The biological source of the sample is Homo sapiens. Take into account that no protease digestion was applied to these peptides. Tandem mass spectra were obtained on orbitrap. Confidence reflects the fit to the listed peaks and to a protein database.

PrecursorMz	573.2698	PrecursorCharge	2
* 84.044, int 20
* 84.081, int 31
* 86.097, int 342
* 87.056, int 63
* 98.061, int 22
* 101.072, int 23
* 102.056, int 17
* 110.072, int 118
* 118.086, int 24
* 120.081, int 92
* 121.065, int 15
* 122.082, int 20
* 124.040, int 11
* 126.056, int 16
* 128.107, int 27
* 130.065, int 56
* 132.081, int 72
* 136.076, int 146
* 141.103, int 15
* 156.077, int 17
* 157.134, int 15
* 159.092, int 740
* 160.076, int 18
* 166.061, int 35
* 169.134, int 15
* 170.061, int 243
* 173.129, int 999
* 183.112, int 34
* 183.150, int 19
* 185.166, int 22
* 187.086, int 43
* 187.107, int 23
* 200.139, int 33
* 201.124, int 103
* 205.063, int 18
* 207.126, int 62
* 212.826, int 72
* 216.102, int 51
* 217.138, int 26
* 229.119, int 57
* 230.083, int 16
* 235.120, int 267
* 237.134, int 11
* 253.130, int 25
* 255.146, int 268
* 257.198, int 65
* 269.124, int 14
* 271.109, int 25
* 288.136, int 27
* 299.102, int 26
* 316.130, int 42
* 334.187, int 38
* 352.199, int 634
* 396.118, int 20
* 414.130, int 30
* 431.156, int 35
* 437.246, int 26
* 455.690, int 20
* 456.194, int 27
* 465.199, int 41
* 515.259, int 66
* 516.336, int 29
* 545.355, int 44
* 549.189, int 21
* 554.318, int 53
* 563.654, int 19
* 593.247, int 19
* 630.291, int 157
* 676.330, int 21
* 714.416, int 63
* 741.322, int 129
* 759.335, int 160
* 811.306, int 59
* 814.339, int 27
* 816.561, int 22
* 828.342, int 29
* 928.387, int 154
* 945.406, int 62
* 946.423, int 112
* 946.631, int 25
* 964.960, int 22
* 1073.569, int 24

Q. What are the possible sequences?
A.
* SLWEDYPHV, probability 99%

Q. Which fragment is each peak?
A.
y1: 118.09
y2: 255.15
y3: 352.20
y4: 515.26
y5: 630.29
y6: 759.34
y7: 945.41
b2: 201.12
y2-H2O: 237.13
y3-H2O: 334.19
y6-H2O: 741.32
b2-H2O: 183.11
a2: 173.13
int PH-CO: 207.13
int PH: 235.12
int WE-CO: 288.14
int WE: 316.13
int WED: 431.16
immonium E-H2O: 84.04
immonium L/I: 86.10
immonium E: 102.06
immonium H: 110.07
immonium Y: 136.08
immonium W: 159.09

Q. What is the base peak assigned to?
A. The signal at m/z 173.129 is annotated a2: the first 2 residues (SL), charge 1+, minus CO.

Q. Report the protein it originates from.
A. Translocating chain-associated membrane protein 2 (TRAM2, Q15035), residues 146 to 154.